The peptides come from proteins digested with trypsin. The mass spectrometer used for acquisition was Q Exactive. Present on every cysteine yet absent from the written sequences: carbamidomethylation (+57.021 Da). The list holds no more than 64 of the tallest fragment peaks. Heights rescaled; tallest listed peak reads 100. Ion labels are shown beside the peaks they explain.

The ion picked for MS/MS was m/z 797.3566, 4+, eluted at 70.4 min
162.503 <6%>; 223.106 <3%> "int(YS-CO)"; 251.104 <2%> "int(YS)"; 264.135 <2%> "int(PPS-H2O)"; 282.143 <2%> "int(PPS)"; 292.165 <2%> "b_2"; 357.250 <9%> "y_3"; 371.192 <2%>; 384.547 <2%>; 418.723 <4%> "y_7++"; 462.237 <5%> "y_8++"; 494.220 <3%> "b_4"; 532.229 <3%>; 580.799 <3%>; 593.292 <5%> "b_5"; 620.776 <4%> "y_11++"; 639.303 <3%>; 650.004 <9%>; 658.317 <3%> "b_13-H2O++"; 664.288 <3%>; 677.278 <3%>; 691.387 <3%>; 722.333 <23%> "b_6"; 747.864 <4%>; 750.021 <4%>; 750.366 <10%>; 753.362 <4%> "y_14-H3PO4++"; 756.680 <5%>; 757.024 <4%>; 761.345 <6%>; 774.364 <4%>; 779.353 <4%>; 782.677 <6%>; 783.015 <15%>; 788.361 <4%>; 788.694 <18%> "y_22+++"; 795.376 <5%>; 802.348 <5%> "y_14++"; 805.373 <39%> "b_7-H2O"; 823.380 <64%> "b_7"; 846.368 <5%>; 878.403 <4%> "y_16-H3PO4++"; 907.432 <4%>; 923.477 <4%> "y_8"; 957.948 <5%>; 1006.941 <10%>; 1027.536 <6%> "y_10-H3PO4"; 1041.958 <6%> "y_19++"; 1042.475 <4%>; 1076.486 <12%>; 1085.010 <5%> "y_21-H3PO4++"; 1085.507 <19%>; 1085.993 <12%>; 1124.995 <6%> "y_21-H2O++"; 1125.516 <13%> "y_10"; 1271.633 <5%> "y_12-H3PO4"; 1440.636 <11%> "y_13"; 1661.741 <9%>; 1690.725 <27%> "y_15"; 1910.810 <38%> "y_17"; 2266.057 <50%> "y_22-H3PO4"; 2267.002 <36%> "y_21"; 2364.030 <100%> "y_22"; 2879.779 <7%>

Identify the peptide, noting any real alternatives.
KYSDVETPPSATGYSYAEDSDSGVRS[+79.9663]PLK
Assignment confidence: probable, 95%